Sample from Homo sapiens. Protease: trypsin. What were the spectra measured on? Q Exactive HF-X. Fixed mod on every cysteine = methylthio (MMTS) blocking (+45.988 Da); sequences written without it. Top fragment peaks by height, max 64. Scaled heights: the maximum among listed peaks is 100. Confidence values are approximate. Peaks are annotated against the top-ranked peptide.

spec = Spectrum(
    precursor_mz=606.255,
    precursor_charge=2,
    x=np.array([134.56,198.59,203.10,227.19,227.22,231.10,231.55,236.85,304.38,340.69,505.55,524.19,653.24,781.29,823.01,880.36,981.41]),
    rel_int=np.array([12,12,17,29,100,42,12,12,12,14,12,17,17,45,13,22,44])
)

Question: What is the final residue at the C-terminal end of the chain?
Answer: Arginine (R)

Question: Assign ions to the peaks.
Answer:
y6: 781.29
y8: 981.41
b2: 231.10
y7: 880.36
a2: 203.10
y4: 524.19
y5: 653.24

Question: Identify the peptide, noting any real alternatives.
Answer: TETVQEACER
P(correct): 0.99
Alternative assignments: nothing close

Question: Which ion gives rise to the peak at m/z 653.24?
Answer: The annotation at m/z 653.24 is y5, which stands for the last 5 residues (EACER), charge 1+.

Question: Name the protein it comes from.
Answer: DNA fragmentation factor subunit alpha (DFFA, O00273), residues 282 to 291.

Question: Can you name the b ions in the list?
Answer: b2.

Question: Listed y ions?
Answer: y4, y5, y6, y7 and y8.